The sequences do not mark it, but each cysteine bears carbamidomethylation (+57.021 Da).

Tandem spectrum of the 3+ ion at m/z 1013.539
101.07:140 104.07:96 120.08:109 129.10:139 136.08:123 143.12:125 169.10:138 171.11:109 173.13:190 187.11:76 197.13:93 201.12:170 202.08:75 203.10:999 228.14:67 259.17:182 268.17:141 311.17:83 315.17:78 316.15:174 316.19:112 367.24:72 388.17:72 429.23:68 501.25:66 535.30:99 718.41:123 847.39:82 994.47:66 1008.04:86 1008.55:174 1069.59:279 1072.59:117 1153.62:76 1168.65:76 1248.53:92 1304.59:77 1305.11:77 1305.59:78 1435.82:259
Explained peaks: y1-18 at 129.10; a2 at 173.13; b2 at 201.12; internal PAV at 268.17; b3 at 316.15; internal ITT at 316.19; internal PAVV at 367.24; b4 at 429.23; y10^2 at 535.30; y14^2 at 718.41; y10 at 1069.59; y11 at 1168.65; y14 at 1435.82
Matches:
1. TVDITTTSSEGEGVLIPAVVPVVGESPKEK (confidence 60%)

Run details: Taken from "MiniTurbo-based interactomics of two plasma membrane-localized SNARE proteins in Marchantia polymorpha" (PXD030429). The sample under study is from Marchantia polymorpha. Digested with trypsin. Fragment spectra were generated by HCD and measured on Q Exactive.